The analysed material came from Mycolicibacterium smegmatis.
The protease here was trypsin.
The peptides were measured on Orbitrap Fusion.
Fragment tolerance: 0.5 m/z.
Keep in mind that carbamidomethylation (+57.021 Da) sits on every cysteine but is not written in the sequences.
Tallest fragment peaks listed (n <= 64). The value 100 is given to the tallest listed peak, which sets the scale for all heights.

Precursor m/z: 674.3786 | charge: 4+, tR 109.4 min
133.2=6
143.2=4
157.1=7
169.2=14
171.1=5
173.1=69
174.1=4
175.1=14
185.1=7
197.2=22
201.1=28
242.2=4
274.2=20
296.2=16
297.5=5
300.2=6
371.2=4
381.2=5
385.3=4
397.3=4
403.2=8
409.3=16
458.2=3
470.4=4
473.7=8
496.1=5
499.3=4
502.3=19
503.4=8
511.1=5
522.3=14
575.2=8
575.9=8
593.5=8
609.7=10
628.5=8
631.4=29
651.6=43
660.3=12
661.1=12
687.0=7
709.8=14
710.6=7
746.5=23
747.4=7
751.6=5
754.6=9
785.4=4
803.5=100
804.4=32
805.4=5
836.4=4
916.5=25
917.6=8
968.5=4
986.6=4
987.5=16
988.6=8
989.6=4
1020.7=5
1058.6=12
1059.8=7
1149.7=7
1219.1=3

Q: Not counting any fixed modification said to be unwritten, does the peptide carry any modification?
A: No, none.

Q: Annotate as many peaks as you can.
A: 157.1 [y1-18]; 173.1 [a2]; 175.1 [y1]; 201.1 [b2]; 274.2 [y2]; 385.3 [y3-18]; 397.3 [b4]; 403.2 [y3]; 502.3 [y4]; 503.4 [y4 M+1]; 575.2 [b11^2+]; 631.4 [y5]; 746.5 [y6]; 747.4 [y6 M+1]; 785.4 [y7-18]; 803.5 [y7]; 804.4 [y7 M+1]; 916.5 [y8]; 917.6 [y8 M+1]; 987.5 [y9]; 988.6 [y9 M+1]; 1058.6 [y10]; 1059.8 [y10 M+1]

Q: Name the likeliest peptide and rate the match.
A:
- SLPVVLIADKLAESTVAALGDEVEVR (0.99)

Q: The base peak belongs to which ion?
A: The signal at m/z 803.5 is annotated y7: the last 7 residues (GDEVEVR), charge 1+.

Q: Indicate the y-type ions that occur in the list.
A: y1, y2, y3, y4, y5, y6, y7, y8, y9 and y10.